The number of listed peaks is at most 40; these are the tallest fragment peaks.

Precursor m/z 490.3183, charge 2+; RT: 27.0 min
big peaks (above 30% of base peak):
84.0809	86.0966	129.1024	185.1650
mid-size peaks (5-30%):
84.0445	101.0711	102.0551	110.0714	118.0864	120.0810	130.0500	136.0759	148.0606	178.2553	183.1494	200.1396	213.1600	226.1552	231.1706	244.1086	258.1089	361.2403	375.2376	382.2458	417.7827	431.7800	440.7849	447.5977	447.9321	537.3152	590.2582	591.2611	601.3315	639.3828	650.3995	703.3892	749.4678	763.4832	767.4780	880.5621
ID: VLKTHGLLV
Confidence in the match: 0.99
Competing matches: none
PTMs: none
Chemical formula: C46H82N12O11
Calculated monoisotopic mass: 978.6226 Da
Precursor error: -0.6 ppm
Matched intensity: 45%
From protein: Large ribosomal subunit protein uL13 (RPL13A, P40429)
Protein's organism: Homo sapiens
Measured neutral mass: 978.622 Da
Ions assigned: 84.0809 -> imm. K-NH3, 86.0966 -> imm. L/I, 110.0714 -> imm. H, 118.0864 -> y1, 185.1650 -> a2, 213.1600 -> b2, 231.1706 -> y2, 375.2376 -> b7^2+, 431.7800 -> b8^2+, 440.7849 -> y8^2+, 639.3828 -> y6, 749.4678 -> b7, 767.4780 -> y7, 880.5621 -> y8

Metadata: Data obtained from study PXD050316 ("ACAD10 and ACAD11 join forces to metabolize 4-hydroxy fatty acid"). Organism(s): Homo sapiens. Conditions of this sample: material: cell lysate affinity pull-down; extract: anti-HA pull-down. The enzyme used for digestion was Glu-C. Note that the data were acquired on Orbitrap Fusion Lumos with HCD fragmentation.